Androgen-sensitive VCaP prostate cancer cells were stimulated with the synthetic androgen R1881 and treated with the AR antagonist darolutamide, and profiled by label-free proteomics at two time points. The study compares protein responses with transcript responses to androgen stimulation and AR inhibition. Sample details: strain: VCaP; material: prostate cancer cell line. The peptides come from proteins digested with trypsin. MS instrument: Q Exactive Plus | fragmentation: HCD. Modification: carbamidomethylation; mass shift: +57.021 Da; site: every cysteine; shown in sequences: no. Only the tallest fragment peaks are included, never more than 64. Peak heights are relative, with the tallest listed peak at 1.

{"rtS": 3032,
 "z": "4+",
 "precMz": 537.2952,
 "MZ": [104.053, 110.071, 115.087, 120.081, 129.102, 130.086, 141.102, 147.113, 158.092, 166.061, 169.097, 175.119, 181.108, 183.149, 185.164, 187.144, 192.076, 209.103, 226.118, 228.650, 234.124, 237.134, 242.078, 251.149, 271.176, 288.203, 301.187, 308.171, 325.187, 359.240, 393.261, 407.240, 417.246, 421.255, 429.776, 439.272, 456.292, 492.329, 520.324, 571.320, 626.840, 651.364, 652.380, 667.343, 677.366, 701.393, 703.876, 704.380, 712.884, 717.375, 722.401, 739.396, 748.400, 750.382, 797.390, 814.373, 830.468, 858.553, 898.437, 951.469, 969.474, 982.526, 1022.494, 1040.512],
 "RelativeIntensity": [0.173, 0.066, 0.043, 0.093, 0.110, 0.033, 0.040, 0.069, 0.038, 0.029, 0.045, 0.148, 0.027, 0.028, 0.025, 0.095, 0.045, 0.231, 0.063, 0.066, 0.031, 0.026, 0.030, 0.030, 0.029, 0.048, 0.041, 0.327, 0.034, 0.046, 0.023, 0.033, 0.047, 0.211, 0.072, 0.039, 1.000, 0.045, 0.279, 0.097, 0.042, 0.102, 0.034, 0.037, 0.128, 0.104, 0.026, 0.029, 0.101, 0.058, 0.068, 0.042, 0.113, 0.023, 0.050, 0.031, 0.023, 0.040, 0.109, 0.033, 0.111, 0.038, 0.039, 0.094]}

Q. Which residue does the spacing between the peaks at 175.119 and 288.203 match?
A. The match is leucine or isoleucine (L/I): gap 113.084, residue mass 113.084.

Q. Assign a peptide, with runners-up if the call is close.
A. AHVIVMAATNRPNSIDPALR
Confidence: 99%
Other contenders: none

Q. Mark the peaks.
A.
ion	m/z
y4	456.292
b3	308.171
b5	520.324
b2	209.103
b4	421.255
immonium M	104.053
y1	175.119
y12 2+	677.366
y14 2+	748.400
b6	651.364
y13 2+	712.884
y5	571.320
b7	722.401
immonium H	110.071
y4 2+	228.650
y2	288.203
y3	359.240
a5	492.329
int. PA	169.097
y14-H2O 2+	739.396
y11 2+	626.840
int. PA-CO	141.102
y1-NH3	158.092
y9	982.526
y13-H2O 2+ iso1	704.380
y2-NH3	271.176
a2	181.108
y13-H2O 2+	703.876
int. HV	237.134
a4	393.261

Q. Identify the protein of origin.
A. Transitional endoplasmic reticulum ATPase (VCP, P55072), residues 339 to 358.

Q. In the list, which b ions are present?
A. b2, b3, b4, b5, b6 and b7.

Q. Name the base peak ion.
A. m/z 456.292 = y4; the last 4 residues (PALR), charge 1+.